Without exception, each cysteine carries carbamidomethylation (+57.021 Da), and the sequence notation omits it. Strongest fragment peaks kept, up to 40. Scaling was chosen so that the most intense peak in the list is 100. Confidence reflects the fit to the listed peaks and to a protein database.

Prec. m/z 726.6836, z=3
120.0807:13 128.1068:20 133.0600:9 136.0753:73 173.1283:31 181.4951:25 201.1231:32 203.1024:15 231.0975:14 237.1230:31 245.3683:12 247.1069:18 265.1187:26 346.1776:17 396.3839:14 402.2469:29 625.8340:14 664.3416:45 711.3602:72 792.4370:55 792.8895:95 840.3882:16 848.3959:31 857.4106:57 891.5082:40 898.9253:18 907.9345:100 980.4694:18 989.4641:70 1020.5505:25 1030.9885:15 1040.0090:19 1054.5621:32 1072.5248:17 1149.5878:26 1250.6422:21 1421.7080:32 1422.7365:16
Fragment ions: 120.0807 F immonium; 136.0753 Y immonium; 173.1283 a2; 201.1231 b2; 203.1024 internal-TE-28; 231.0975 internal-TE; 237.1230 internal-TY-28; 247.1069 internal-TY-18; 265.1187 internal-TY; 346.1776 b3-18; 402.2469 y3; 664.3416 y5; 711.3602 y12^2; 792.4370 y6; 792.8895 y13^2; 857.4106 y14^2; 891.5082 y7; 898.9253 y15-18^2; 907.9345 y15^2; 980.4694 y16-18^2; 989.4641 y16^2; 1020.5505 y8; 1030.9885 y17-18^2; 1149.5878 y9; 1250.6422 y10; 1421.7080 y12
Putative IDs: {"VTYTEYGNTEEVKFDQVR": 0.99}
Formula: C96H144N24O34
Theoretical neutral mass: 2177.0277 Da
Explained intensity: 81%
Bond coverage: 12 of 17
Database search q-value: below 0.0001
Taxon: Toxoplasma gondii
Observed mass: 2177.029 Da
Residues the ladder does not order: V1-T2, G7-N8, F14-D15, Q16-R18

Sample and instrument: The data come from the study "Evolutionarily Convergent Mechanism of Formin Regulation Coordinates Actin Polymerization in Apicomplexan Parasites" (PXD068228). Biological source: Toxoplasma gondii ME49. The proteins had been digested by trypsin. Which instrument? Orbitrap Eclipse.